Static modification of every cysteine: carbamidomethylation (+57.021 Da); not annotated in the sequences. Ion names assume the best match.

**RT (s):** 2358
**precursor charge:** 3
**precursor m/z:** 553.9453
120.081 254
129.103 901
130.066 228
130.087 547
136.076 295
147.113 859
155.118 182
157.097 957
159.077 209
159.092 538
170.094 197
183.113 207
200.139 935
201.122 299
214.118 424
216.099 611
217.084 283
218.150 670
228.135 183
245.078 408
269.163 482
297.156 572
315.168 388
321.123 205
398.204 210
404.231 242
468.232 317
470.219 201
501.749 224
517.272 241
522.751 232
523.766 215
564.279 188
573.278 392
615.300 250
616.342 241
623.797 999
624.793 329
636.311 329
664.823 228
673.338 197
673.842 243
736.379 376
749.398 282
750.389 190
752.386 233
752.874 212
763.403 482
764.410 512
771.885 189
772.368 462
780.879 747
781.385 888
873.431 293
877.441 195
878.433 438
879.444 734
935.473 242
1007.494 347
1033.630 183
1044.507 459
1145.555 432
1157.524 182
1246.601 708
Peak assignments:
147.113,y1
218.150,y2
404.231,y3
736.379,y6
873.431,y7
1044.507,y9
522.751,y9(2+)
1145.555,y10
573.278,y10(2+)
1246.601,y11
623.797,y11(2+)
673.338,y12(2+)
780.879,y15(2+)
157.097,b2
214.118,b3
315.168,b4
616.342,b7
130.087,y1-NH3
200.139,y2-H2O
201.122,y2-NH3
564.279,y10-H2O(2+)
615.300,y11-NH3(2+)
664.823,y12-NH3(2+)
771.885,y15-H2O(2+)
772.368,y15-NH3(2+)
297.156,b4-H2O
129.103,a2
159.077,int(GT)
216.099,int(GGT)
120.081,immonium F
159.092,immonium W
673.842,y12(2+) 13C
781.385,y15(2+) 13C
Plausible peptides:
* VGGTVTTGNHFNAWAK	firm, 99%
PTMs: none
Calculated monoisotopic mass: 1658.8165 Da
Bonds covered: 12 of 15
Measured neutral mass: 1658.814 Da

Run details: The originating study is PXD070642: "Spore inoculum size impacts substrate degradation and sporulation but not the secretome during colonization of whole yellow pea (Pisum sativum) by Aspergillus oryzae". The study's record names Lathyrus oleraceus and Aspergillus oryzae RIB40. Sample details: material: aqueous extract of colonized pea; time: 7 days; medium: whole yellow pea (solid-state fermentation). Proteolysis: trypsin. For these measurements the instrument was Orbitrap Exploris 480.